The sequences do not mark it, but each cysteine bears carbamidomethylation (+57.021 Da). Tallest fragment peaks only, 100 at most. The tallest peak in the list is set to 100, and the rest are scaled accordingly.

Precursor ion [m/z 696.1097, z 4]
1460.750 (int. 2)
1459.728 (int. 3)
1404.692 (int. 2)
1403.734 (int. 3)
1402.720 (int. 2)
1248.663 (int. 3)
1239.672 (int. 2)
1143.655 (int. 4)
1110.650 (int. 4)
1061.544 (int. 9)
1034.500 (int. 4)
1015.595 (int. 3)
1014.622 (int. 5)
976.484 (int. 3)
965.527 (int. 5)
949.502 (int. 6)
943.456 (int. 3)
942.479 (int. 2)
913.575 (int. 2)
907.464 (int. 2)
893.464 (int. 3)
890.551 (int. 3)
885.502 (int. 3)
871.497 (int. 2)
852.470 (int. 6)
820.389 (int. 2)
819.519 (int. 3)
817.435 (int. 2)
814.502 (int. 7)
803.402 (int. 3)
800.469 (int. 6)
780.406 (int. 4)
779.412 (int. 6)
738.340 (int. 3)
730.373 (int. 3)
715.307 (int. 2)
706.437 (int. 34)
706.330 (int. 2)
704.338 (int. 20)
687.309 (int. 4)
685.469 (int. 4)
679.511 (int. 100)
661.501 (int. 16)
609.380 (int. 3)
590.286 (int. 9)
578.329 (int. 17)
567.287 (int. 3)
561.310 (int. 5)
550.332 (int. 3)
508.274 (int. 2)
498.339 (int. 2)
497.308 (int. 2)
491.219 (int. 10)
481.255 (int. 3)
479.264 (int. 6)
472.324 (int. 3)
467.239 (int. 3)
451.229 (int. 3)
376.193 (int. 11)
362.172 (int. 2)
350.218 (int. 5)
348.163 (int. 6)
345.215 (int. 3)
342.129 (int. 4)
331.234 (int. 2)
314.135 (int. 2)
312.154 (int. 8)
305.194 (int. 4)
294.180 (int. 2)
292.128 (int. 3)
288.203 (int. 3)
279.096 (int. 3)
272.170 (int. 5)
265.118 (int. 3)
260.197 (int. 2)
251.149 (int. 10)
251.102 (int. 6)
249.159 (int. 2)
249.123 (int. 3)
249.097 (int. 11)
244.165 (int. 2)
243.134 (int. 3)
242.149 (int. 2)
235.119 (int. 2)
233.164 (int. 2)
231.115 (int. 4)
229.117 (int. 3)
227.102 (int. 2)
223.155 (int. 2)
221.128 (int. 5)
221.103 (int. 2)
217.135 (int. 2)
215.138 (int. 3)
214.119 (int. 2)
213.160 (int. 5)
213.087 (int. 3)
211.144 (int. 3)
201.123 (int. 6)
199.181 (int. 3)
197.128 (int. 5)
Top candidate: LHVEVPVDPVYKPEDLFVNVDSNR at M+1
Assignment confidence: probable
Could also be: -
Modified residues: none
Chemical formula: C126H194N32O39
Calculated monoisotopic mass: 2779.4181 Da
Explained intensity: 20%
Observed mass: 2780.410 Da (M+1 peak)
Residues whose order the peaks leave open: L1-H2, P6-Y11, P13-F17, S22-R24
Peak identities: 223.16 a2, 251.15 b2, 350.22 b3, 376.19 y3, 479.26 b4, 491.22 y4, 550.33 a5, 578.33 b5, 590.29 y5, 687.31 y6-NH3, 704.34 y6, 803.40 y7, 907.46 b16-NH3++, 1248.66 b11, 1404.69 y12

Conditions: Species sampled: Schistosoma mansoni. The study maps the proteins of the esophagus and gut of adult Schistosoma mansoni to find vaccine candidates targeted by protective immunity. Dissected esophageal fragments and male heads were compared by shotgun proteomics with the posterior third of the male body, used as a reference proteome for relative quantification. Sample details: material: male posterior third (back end); time: adult, 45 days after mouse infection; sex: male. Peptides were produced with trypsin as the protease.